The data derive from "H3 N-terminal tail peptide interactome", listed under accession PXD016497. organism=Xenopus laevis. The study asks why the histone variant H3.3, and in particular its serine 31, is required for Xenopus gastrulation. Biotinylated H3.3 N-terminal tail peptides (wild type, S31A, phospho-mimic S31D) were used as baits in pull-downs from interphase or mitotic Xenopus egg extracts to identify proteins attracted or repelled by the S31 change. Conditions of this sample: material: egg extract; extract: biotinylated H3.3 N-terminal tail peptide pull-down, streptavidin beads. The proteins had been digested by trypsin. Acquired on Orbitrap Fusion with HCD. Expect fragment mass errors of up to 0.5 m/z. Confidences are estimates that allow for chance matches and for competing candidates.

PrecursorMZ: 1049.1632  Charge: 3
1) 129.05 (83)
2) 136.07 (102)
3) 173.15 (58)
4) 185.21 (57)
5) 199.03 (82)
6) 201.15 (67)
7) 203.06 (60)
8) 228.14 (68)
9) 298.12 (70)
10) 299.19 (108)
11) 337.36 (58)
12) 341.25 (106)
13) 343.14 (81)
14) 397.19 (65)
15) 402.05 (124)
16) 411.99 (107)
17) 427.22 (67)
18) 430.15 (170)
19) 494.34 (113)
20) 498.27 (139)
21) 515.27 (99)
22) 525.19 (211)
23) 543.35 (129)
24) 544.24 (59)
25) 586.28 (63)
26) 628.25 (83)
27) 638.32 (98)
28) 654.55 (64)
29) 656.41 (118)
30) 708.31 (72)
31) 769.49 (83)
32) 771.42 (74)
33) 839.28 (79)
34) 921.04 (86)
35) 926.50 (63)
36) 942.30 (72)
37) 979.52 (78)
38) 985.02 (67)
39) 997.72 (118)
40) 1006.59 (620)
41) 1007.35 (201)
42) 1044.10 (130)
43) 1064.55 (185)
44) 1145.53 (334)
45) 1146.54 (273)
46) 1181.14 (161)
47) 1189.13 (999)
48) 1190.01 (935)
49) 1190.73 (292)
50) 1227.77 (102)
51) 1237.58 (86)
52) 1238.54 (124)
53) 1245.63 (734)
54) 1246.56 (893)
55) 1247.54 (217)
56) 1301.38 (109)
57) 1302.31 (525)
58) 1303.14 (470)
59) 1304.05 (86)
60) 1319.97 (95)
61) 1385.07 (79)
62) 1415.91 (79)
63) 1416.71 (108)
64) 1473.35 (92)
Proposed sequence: LSDGGLLLSYDGNSYTTYMKEEVDRYR (0.90)
Modified residues: none
Formula: C137H209N35O48S
Monoisotopic mass: 3144.4710 Da
Matched intensity: 44%
Bond coverage: 11 of 26
Taxon: Xenopus laevis
Precursor neutral mass: 3144.468 Da
Residues whose order the peaks leave open: L1-S2, Y10-D11, G12-N13, S14-E22, V23-D24, R25-R27
What each peak is:
1) 129.05 (83) ?
2) 136.07 (102) imm. Y
3) 173.15 (58) a(2)+
4) 185.21 (57) ?
5) 199.03 (82) ?
6) 201.15 (67) b(2)+
7) 203.06 (60) ?
8) 228.14 (68) ?
9) 298.12 (70) b(3)-H2O+
10) 299.19 (108) ?
11) 337.36 (58) ?
12) 341.25 (106) ?
13) 343.14 (81) ?
14) 397.19 (65) ?
15) 402.05 (124) ?
16) 411.99 (107) ?
17) 427.22 (67) ?
18) 430.15 (170) b(5)+
19) 494.34 (113) y(3)+
20) 498.27 (139) ?
21) 515.27 (99) a(6)+
22) 525.19 (211) b(6)-H2O+
23) 543.35 (129) b(6)+
24) 544.24 (59) b(6)+ isotope
25) 586.28 (63) ?
26) 628.25 (83) ?
27) 638.32 (98) b(7)-H2O+
28) 654.55 (64) ?
29) 656.41 (118) b(7)+
30) 708.31 (72) y(5)+
31) 769.49 (83) b(8)+
32) 771.42 (74) ?
33) 839.28 (79) ?
34) 921.04 (86) y(14)++
35) 926.50 (63) ?
36) 942.30 (72) ?
37) 979.52 (78) ?
38) 985.02 (67) ?
39) 997.72 (118) y(16)-H2O++
40) 1006.59 (620) y(16)++
41) 1007.35 (201) ?
42) 1044.10 (130) ?
43) 1064.55 (185) ?
44) 1145.53 (334) y(18)++
45) 1146.54 (273) ?
46) 1181.14 (161) ?
47) 1189.13 (999) y(19)++
48) 1190.01 (935) ?
49) 1190.73 (292) ?
50) 1227.77 (102) ?
51) 1237.58 (86) ?
52) 1238.54 (124) ?
53) 1245.63 (734) y(20)++
54) 1246.56 (893) ?
55) 1247.54 (217) ?
56) 1301.38 (109) ?
57) 1302.31 (525) y(21)++
58) 1303.14 (470) ?
59) 1304.05 (86) ?
60) 1319.97 (95) ?
61) 1385.07 (79) ?
62) 1415.91 (79) y(24)++
63) 1416.71 (108) ?
64) 1473.35 (92) y(25)++